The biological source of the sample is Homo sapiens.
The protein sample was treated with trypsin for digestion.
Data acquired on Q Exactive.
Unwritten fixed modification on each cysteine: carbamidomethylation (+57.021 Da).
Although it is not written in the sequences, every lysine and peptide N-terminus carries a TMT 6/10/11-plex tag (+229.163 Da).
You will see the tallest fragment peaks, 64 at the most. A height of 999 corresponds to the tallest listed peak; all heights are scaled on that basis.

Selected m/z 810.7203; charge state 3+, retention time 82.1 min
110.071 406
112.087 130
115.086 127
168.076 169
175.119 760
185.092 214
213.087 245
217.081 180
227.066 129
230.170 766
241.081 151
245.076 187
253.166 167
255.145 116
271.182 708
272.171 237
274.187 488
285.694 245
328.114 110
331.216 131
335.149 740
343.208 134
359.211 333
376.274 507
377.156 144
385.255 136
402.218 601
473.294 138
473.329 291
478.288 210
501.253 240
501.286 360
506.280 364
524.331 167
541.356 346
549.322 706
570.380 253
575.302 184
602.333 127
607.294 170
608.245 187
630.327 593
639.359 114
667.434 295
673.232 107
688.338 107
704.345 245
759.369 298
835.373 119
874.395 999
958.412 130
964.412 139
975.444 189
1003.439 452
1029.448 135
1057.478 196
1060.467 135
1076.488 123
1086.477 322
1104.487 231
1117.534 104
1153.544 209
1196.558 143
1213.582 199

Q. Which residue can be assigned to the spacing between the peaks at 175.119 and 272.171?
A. The gap amounts to 97.052; the matching residue is proline (P) at residue mass 97.053.

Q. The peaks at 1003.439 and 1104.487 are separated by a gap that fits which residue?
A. Gap of 101.048 observed, consistent with residue mass 101.048 for threonine (T).

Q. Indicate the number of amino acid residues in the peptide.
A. The peptide has 19 residues.

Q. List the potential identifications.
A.
#1 GDVEEDETIPDSEQ(deam)DIRPR (confidence 95%)

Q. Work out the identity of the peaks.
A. b6+ at 874.395; tag ion at 230.170; y1+ at 175.119; y4++ at 271.182; b2+ at 402.218; b4+ at 630.327; b7+ at 1003.439; b3+ at 501.286; y4+ at 541.356; b8-H2O+ at 1086.477; b5+ at 759.369; internal-PD at 213.087; y8++ at 501.253; y2+ at 272.171; b8+ at 1104.487; internal-PD-CO at 185.092; y10+ at 1213.582; a7+ at 975.444; internal-ED at 245.076; internal-SE at 217.081; y10++ at 607.294; y4-NH3+ at 524.331; y10-NH3+ at 1196.558; a3+ at 473.294; immonium R-NH3 at 112.087; internal-ED-H2O at 227.066; a4+ at 602.333; a8+ at 1076.488; y2-NH3+ at 255.145; y5-NH3+ at 639.359; internal-PDSEQ(deam)D at 673.232

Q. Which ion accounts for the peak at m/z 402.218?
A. Peak m/z 402.218 -> b2+: the first 2 residues (GD), charge 1+.